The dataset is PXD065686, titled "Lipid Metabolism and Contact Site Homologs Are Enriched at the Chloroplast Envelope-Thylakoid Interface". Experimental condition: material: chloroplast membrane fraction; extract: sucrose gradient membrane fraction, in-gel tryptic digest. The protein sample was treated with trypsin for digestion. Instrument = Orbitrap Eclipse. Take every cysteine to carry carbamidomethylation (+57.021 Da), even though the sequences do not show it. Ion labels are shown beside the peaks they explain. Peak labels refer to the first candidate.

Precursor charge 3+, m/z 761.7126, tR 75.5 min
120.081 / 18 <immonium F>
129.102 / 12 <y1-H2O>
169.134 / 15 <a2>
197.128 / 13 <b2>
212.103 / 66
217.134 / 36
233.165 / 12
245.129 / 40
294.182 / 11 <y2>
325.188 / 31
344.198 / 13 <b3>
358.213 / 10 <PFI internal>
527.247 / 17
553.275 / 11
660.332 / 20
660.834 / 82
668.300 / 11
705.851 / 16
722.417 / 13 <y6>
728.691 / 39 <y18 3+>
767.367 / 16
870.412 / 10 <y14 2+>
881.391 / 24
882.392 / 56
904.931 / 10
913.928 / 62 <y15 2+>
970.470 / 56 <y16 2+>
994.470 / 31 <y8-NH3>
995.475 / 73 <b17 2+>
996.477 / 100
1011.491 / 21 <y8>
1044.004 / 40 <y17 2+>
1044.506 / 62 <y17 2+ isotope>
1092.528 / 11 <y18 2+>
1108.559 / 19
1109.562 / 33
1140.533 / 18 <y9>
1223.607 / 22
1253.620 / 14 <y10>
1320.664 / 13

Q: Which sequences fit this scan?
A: VPFISEDLELECEGKDKFK, probability 0.99